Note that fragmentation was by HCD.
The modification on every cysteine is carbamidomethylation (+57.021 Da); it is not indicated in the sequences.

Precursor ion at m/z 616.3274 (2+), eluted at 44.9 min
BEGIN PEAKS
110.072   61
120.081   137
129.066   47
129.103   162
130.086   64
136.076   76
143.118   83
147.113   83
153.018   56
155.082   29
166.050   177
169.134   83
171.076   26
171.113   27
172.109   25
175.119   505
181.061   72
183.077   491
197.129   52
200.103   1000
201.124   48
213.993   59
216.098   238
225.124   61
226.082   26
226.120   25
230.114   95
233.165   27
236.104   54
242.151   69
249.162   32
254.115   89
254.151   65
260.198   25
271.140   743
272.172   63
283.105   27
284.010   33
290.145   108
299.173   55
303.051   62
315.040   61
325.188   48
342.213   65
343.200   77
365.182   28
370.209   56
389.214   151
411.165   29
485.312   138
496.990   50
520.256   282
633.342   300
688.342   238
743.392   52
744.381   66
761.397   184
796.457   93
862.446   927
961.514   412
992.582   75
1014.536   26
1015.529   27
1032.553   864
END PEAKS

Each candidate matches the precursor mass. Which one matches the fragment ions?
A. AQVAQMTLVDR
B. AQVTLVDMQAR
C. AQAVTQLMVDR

Choice C, AQAVTQLMVDR. How many b and y ions match? 8 for A, 4 for B and 12 for C.

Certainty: high
Ions assigned:
143.118 internal-AV-CO
171.113 internal-AV
172.109 a2
175.119 y1
183.077 b2-NH3
200.103 b2
201.124 internal-VT
230.114 internal-TQ
242.151 internal-QL
254.115 b3-NH3
271.140 b3
290.145 y2
299.173 internal-QAV
325.188 internal-TQL-H2O
342.213 a4
343.200 internal-TQL
370.209 b4
389.214 y3
520.256 y4
633.342 y5
743.392 y6-H2O
761.397 y6
862.446 y7
961.514 y8
1014.536 y9-H2O
1015.529 y9-NH3
1032.553 y9